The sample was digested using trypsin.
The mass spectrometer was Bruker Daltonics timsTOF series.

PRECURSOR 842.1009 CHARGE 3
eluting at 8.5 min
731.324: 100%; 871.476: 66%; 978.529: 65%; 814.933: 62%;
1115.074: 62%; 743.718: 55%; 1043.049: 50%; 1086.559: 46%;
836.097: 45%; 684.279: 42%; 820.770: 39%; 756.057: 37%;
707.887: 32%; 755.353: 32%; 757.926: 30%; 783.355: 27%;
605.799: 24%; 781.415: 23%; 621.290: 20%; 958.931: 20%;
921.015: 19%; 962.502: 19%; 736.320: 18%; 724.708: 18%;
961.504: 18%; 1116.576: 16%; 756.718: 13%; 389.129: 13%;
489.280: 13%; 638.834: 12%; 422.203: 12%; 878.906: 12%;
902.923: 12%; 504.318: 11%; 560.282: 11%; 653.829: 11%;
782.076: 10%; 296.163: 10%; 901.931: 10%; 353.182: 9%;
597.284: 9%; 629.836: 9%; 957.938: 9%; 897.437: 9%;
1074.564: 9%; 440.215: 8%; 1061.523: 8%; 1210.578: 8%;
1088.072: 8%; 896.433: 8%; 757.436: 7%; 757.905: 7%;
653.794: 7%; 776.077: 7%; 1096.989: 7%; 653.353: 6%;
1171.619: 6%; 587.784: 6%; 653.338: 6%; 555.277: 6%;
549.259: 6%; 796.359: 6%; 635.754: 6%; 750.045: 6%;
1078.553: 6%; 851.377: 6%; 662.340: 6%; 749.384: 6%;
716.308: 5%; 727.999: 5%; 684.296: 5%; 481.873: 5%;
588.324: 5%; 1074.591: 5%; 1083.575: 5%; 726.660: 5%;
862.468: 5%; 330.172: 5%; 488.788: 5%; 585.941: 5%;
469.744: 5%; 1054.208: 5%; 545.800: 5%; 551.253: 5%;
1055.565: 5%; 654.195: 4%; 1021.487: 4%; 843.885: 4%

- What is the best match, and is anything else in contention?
  [Gln->pyro-Glu]-QAIGSEDVIDVRPADLLKPEM[Oxidation]TK 0.98

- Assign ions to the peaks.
  296.163 = b3 | 353.182 = b4 | 389.129 = int(GSED) | 422.203 = b5-H2O | 440.215 = b5 | 545.800 = y9 2+ | 551.253 = b6-H2O | 621.290 = y5 | 629.836 = y11 2+ | 684.279 = b7 | 707.887 = y12 2+ | 743.718 = y20 3+ | 749.384 = y6 | 755.353 = a8 | 757.436 = y13 2+ | 781.415 = y21 3+ | 783.355 = b8 | 814.933 = y14 2+ | 820.770 = parent-CH4SO 3+ | 836.097 = parent-H2O 3+ | 862.468 = y7 | 871.476 = y15 2+ | 896.433 = b9 | 921.015 = y16 2+ | 978.529 = y17 2+ | 1043.049 = y18 2+ | 1086.559 = y19 2+ | 1115.074 = y20 2+ | 1171.619 = y21 2+